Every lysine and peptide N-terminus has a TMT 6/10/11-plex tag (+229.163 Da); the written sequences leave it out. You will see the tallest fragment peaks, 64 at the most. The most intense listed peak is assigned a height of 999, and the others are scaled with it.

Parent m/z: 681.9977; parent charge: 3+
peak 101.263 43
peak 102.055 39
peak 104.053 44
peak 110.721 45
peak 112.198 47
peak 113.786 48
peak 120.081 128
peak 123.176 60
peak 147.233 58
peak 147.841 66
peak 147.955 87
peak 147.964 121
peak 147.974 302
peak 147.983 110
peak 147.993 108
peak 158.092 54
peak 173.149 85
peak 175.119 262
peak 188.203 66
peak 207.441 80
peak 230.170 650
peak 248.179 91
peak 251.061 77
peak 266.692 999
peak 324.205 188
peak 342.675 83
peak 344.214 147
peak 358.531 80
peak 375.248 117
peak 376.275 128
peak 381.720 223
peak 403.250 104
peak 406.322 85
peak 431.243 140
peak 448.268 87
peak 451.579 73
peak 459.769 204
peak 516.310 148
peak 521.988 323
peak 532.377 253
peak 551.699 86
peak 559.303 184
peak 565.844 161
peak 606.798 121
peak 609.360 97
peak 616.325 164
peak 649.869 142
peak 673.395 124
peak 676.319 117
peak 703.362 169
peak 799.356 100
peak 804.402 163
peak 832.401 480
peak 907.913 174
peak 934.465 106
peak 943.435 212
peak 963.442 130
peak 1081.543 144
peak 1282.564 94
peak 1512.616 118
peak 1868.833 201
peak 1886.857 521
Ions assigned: 102.055 imm(E), 104.053 imm(M), 120.081 imm(F), 158.092 y(1)-NH3, 175.119 y(1), 230.170 whole tag, 266.692 y(2)++, 324.205 y(3)++, 344.214 b(1), 381.720 y(4)++, 403.250 a(2), 431.243 b(2), 532.377 y(2), 559.303 b(3), 606.798 y(8)++, 616.325 b(4), 676.319 prec-NH3+++, 703.362 b(5), 804.402 a(6), 832.401 b(6), 963.442 b(7), 1081.543 y(7), 1282.564 b(10), 1512.616 b(12)
Hits:
* NSQGSEMFGDDDKR	high, 99%
Mods: only the fixed ones
Molecular formula: C78[13C]8H136N22[15N]2O31S
Calculated mass: 2042.9733 Da
Mass error: -1.0 ppm
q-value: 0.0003
Observed mass: 2042.971 Da

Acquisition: Sample origin: Canis lupus familiaris. Experimental condition: strain: MDCK-II. Enzyme: trypsin. MS instrument: Orbitrap Fusion Lumos.